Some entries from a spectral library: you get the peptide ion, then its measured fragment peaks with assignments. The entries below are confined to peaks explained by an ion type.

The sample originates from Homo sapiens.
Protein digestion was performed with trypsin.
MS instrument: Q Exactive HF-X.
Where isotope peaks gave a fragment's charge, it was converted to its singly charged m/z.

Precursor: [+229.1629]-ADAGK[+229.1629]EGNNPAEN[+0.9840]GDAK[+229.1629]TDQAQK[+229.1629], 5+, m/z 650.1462
(102.055, 15) = Imm-E
(141.102, 23) = internal-PA-CO
(169.097, 23) = internal-PA
(230.171, 102) = cleaved tag
(298.140, 19) = internal-PAE
(376.276, 70) = y1
(416.235, 38) = b2
(487.272, 40) = b3
(487.309, 15) = y2-NH3
(504.335, 59) = y2
(575.372, 33) = y3
(686.404, 12) = y4-NH3
(703.432, 44) = y4
(873.558, 14) = a5
(883.541, 17) = b5-H2O
(901.552, 154) = b5
(919.505, 14) = y6
(1030.594, 102) = b6
(1087.616, 87) = b7
(1173.665, 30) = a8
(1183.648, 16) = b8-H2O
(1201.659, 259) = b8
(1276.765, 23) = y7
(1287.707, 130) = a9
(1315.702, 1000) = b9
(1347.802, 132) = y8
(1412.755, 44) = b10
(1455.799, 19) = a11
(1462.829, 56) = y9
(1466.765, 17) = b11-NH3
(1483.791, 54) = b11
(1519.851, 170) = y10
(1612.834, 18) = b12
(1617.850, 29) = y11-NH3
(1634.879, 228) = y11
(1745.909, 123) = y12-H2O
(1763.921, 335) = y12
(1834.955, 38) = y13
Chance of being right: 95%

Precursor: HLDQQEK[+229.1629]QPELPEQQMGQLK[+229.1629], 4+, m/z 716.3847
(101.071, 202) = Imm-Q
(104.053, 119) = Imm-M
(110.071, 280) = Imm-H
(186.087, 82) = internal-GQ
(199.108, 134) = internal-PE-CO
(223.155, 268) = a2
(227.103, 351) = internal-PE
(230.170, 275) = cleaved tag
(251.151, 406) = b2
(257.125, 98) = internal-QQ
(317.128, 66) = internal-QMG
(337.151, 40) = internal-QPE-H2O
(340.187, 120) = internal-PEL
(348.167, 98) = b3-H2O
(355.161, 343) = internal-QPE
(366.177, 110) = b3
(376.276, 944) = y1
(483.220, 150) = internal-PEQQ
(489.360, 690) = y2
(494.236, 54) = b4
(599.408, 84) = y3-H2O
(600.392, 94) = y3-NH3
(617.419, 185) = y3
(622.295, 53) = b5
(657.414, 161) = y4-NH3
(674.441, 800) = y4
(743.426, 36) = internal-QQEK[+229.1629]
(751.337, 56) = b6
(805.481, 308) = y5
(916.516, 45) = y6-NH3
(933.540, 50) = y6
(1108.596, 265) = b7
(1208.659, 116) = a8
(1219.636, 99) = b8-NH3
(1236.655, 1000) = b8
(1333.708, 44) = b9
(1434.756, 150) = a10
(1444.736, 73) = b10-H2O
(1462.750, 918) = b10
(1547.840, 285) = a11
(1558.819, 116) = b11-NH3
(1575.834, 868) = b11
(1672.889, 41) = b12
(1773.931, 37) = a13
(1801.932, 198) = b13
(1912.972, 43) = b14-NH3
(1929.991, 136) = b14
(2058.052, 90) = b15
Chance of being right: 99%

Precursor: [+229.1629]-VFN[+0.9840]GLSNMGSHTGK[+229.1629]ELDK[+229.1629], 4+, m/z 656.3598
(104.053, 162) = Imm-M
(110.071, 745) = Imm-H
(120.081, 148) = Imm-F
(202.082, 80) = internal-SN
(225.098, 68) = internal-SH
(230.170, 957) = cleaved tag
(301.244, 152) = a1
(329.238, 286) = b1
(376.276, 566) = y1
(476.307, 221) = b2
(491.303, 105) = y2
(591.334, 533) = b3
(604.390, 79) = y3
(648.356, 651) = b4
(761.440, 271) = b5
(830.461, 138) = b6-H2O
(848.473, 186) = b6
(944.502, 83) = b7-H2O
(962.515, 300) = b7
(1147.710, 543) = y6
(1248.757, 1000) = y7
(1367.805, 214) = y8-H2O
(1385.816, 457) = y8
(1454.839, 83) = y9-H2O
(1472.848, 236) = y9
(1511.861, 136) = y10-H2O
(1529.871, 680) = y10
(1660.912, 268) = y11
(1774.950, 91) = y12
(1861.985, 83) = y13
Chance of being right: 99%

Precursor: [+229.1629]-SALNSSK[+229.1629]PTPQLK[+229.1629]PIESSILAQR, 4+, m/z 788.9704
(175.119, 58) = y1
(230.170, 220) = cleaved tag
(317.202, 23) = b1
(388.239, 19) = b2
(774.446, 40) = y7
(903.486, 19) = y8
(1113.627, 133) = y10
(1118.694, 46) = a7
(1146.688, 114) = b7
(1344.790, 52) = b9
(1569.903, 37) = b11
(1809.080, 100) = y14
(2007.181, 65) = y16
(2012.245, 33) = a13
(2040.242, 153) = b13
(2535.482, 16) = b18-H2O
(2553.485, 50) = b18
(2666.574, 28) = b19
(3152.865, 1000) = prec
Chance of being right: 99%

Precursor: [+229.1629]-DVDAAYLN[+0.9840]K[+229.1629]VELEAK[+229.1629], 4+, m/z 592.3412
(102.055, 44) = Imm-E
(136.076, 1000) = Imm-Y
(215.139, 42) = internal-EL-CO
(229.118, 38) = internal-LN[+0.9840]
(230.170, 405) = cleaved tag
(243.134, 30) = internal-EL
(345.197, 109) = b1
(376.276, 417) = y1
(416.270, 37) = a2
(444.266, 91) = b2
(445.298, 53) = internal-N[+0.9840]K[+229.1629]-CO
(447.313, 361) = y2
(457.333, 23) = internal-K[+229.1629]V
(473.292, 77) = internal-N[+0.9840]K[+229.1629]
(558.346, 31) = y3-H2O
(559.293, 518) = b3
(572.360, 63) = internal-N[+0.9840]K[+229.1629]V
(576.356, 225) = y3
(586.376, 109) = internal-LN[+0.9840]K[+229.1629]
(602.335, 43) = a4
(630.330, 591) = b4
(673.372, 121) = a5
(689.440, 136) = y4
(701.367, 891) = b5
(701.407, 38) = internal-N[+0.9840]K[+229.1629]VE
(818.482, 65) = y5
(836.436, 65) = a6
(864.431, 256) = b6
(917.551, 62) = y6
(1092.541, 23) = b8
(1274.809, 438) = y7
(1372.813, 84) = y8-NH3
(1389.836, 681) = y8
(1449.801, 100) = b9
(1484.916, 36) = y9-H2O
(1502.921, 294) = y9
(1665.984, 64) = y10
(1677.910, 42) = b11
Chance of being right: 98%